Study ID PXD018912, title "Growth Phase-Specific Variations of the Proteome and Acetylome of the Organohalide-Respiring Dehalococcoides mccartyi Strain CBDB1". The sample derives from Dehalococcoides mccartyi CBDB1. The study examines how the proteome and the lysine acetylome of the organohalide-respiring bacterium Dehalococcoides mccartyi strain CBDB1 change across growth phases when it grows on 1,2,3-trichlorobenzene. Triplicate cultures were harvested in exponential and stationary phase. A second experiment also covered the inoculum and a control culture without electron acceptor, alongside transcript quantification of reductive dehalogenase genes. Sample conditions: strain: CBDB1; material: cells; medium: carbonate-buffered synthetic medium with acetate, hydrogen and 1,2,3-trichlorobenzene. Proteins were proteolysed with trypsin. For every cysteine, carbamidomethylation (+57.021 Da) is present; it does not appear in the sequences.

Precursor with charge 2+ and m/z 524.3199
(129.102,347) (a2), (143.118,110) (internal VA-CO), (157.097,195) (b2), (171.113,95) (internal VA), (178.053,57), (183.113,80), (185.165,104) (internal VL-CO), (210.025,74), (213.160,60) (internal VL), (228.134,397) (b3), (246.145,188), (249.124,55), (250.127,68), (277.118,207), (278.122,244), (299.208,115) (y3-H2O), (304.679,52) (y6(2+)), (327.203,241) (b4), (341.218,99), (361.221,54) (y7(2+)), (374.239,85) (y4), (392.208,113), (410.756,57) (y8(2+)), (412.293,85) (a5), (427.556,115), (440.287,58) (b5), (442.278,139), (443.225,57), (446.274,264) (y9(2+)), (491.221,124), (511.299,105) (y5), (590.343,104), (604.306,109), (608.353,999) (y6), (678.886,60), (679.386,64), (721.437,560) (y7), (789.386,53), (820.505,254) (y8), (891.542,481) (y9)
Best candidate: GVAVLPHGLGK
Probability: 0.99
Mods: none
Elemental formula: C48H82N14O12
Intensity explained: 70%
Backbone bonds with an ion: 6 of 10
Protein: Large ribosomal subunit protein uL1 (rplA, Q3ZXX8)
Location: 61-71
Protein's organism: Dehalococcoides mccartyi
Measured neutral mass: 1046.625 Da
Order taken from the database: G1-V2, G8-K11